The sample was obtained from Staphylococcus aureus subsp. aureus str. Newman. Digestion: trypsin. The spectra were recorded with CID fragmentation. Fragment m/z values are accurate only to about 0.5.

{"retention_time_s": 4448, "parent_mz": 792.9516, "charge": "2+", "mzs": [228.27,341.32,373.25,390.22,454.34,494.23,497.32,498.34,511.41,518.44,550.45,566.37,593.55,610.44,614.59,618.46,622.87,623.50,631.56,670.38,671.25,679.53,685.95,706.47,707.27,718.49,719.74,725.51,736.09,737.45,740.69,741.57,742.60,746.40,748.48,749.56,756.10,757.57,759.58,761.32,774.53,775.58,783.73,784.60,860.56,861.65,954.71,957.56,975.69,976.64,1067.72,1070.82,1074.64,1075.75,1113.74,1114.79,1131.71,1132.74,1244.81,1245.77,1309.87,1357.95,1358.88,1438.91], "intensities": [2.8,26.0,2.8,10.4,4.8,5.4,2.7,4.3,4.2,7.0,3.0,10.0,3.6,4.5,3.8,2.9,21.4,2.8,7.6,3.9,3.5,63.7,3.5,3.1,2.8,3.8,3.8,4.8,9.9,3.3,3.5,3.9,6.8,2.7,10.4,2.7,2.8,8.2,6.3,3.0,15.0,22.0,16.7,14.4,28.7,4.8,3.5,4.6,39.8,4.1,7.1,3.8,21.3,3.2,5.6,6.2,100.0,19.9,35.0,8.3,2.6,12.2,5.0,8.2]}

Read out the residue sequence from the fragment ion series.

The precursor at m/z 792.9516, charge 2+, has a neutral mass of 1583.889 Da.

y-ion ladder, read starting at the C-terminus, from H2O plus a proton (19.018):
y? 390.22: +371.20 = a gap of unknown composition
y? 518.44: +128.22 = K/Q
y? 631.56: +113.12 = L/I
y? 759.58: +128.02 = K/Q
y? 860.56: +100.98 = T
y? 975.69: +115.13 = D
y? 1074.64: +98.95 = V
y? 1131.71: +57.07 = G
y? 1244.81: +113.10 = L/I
y? 1357.95: +113.14 = L/I
Gap from the last y ion to MH+: 226.95 = a gap (could be A + R, or K/Q + V, or L/I + N, in either order)

b series | from N-terminus | start H+ (1.007):
b2 228.27: +227.26 = a gap (could be A + R, or K/Q + V, or L/I + N, in either order)
b3 341.32: +113.05 = L/I
b4 454.34: +113.02 = L/I
b5 511.41: +57.07 = G
b6 610.44: +99.03 = V
b7 725.51: +115.07 = D
b9 954.71: +229.20 = a gap (could be D + N, or K/Q + T, in either order)
b10 1067.72: +113.01 = L/I
b12 1309.87: +242.15 = a gap (could be E + L/I, or K/Q + N, in either order)
b13 1438.91: +129.04 = E
From the final b ion to the full peptide (MH+, water subtracted): 127.98 = K/Q

Given the precursor mass, the b ion at 1309.87 and the y ion at 390.22 break bonds that are 114.19 apart: N

The steps fix <gap 227.26>LLGVDT(K/Q)L(K/Q)NE(K/Q), where a mass stands for residues that they leave open. I and L are not distinguished.

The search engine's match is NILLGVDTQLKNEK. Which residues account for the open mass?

227.26: NI, 227.127 by calculation
Calculated mass 1583.888 Da; observed 1583.889 Da.

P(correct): 99%
Ion assignments:
228.27	b2
341.32	b3
373.25	y3-NH3
390.22	y3
454.34	b4
511.41	b5
518.44	y4
566.37	y10(2+)
593.55	b6-NH3
610.44	b6
622.87	y11(2+)
631.56	y5
679.53	y12(2+)
725.51	b7
736.09	y13(2+)
741.57	y6-H2O
742.60	y6-NH3
759.58	y6
860.56	y7
861.65	y7 iso1
954.71	b9
957.56	y8-H2O
975.69	y8
976.64	y8 iso1
1067.72	b10
1074.64	y9
1075.75	y9 iso1
1113.74	y10-H2O
1131.71	y10
1132.74	y10 iso1
1244.81	y11
1245.77	y11 iso1
1309.87	b12
1357.95	y12
1358.88	y12 iso1
1438.91	b13